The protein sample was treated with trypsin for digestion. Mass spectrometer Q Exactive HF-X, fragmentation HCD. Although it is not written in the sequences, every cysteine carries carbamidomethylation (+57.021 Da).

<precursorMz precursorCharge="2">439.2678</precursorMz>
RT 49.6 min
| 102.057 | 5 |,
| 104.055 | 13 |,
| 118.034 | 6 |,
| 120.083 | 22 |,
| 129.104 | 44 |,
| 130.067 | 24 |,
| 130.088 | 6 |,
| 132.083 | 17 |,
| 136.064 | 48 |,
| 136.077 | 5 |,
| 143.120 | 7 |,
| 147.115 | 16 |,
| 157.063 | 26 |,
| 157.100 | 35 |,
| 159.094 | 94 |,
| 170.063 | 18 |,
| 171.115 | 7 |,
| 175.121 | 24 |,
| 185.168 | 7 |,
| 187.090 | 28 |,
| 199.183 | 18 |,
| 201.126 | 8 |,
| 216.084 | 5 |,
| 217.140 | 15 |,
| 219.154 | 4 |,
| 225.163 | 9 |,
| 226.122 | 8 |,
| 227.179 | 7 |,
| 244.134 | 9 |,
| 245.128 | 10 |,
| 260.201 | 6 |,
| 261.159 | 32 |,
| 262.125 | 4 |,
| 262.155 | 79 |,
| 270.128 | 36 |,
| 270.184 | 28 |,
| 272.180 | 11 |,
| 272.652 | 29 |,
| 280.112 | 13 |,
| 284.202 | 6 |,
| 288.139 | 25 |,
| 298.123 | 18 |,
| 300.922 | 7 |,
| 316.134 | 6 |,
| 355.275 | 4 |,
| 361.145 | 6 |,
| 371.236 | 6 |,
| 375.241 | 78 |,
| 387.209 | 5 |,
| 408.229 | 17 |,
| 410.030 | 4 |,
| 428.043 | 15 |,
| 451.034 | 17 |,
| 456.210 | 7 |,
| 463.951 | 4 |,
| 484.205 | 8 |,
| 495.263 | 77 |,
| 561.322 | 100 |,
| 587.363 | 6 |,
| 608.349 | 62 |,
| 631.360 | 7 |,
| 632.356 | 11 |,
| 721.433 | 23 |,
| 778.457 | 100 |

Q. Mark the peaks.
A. imm F 120.083, a2 129.104, y1-NH3 130.088, y1 147.115, b2 157.100, y2-NH3 244.134, y2 261.159, b3 270.184, int(GLL) 284.202, int(GLLS) 371.236, y3 408.229, y4 495.263, y5 608.349, y6 721.433, y7 778.457

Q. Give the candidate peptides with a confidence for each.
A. VGLLSFNK
Probability: 99%

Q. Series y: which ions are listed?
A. y1, y2, y3, y4, y5, y6 and y7.

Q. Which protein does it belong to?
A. Putative promiscuous peptidase/deacylase (BTBSAS_100030, A0A2X0S351, Brochothrix thermosphacta), residues 334 to 341 (shared; other genes: 1).

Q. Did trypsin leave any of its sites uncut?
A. No, none.

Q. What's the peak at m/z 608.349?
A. The peak at m/z 608.349 is assigned to y5, which represents the last 5 residues (LSFNK), charge 1+.